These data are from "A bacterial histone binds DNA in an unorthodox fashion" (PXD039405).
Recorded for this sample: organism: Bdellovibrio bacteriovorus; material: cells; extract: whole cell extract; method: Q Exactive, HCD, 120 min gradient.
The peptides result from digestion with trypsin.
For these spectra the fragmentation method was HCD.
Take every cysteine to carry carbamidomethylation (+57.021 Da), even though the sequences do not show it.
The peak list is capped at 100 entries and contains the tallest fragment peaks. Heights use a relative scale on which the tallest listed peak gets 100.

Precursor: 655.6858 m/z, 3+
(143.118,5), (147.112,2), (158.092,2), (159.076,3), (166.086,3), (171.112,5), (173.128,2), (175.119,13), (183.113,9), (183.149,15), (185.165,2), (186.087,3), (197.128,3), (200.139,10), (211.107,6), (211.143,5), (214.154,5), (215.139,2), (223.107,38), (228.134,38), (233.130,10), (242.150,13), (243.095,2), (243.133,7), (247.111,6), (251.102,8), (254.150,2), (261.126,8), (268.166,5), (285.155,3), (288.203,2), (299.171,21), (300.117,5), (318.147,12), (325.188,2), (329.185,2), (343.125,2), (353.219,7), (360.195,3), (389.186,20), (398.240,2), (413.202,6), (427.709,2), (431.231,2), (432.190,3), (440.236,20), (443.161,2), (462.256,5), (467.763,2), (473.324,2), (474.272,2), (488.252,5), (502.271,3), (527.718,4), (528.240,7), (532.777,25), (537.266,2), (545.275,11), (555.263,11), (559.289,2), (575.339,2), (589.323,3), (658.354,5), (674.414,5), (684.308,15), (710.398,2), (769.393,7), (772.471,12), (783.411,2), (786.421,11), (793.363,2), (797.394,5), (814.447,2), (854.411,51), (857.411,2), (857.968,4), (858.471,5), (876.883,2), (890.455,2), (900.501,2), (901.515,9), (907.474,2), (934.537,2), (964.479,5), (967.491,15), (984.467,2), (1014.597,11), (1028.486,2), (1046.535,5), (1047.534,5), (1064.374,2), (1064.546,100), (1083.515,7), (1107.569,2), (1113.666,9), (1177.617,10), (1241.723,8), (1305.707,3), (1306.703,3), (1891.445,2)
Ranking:
1) SYSADSIQVLEGLEAVRK	probable, 90%
PTMs: none | Formula: C85H141N23O30 | Monoisotopic mass: 1964.0215 Da | Precursor error: +7.2 ppm | Protein match: DNA gyrase subunit B (gyrB, A0A150WQR5) | Residues: 13-30 | Stretches of unproven order: S1-Y2, A4-I7, G12-E14, A15-R17
Ion assignments: 1064.55: b10, 223.11: a2, 772.47: y7, 1014.60: y9, 1113.67: y10, 901.52: y8, 251.10: b2, 1241.72: y11, 858.47: y16 2+ M+1, 1047.53: b10-H2O M+1, 1046.54: b10-H2O, 857.97: y16 2+, 147.11: y1, 814.45: y15 2+, 329.19: internal SIQ, 473.32: y4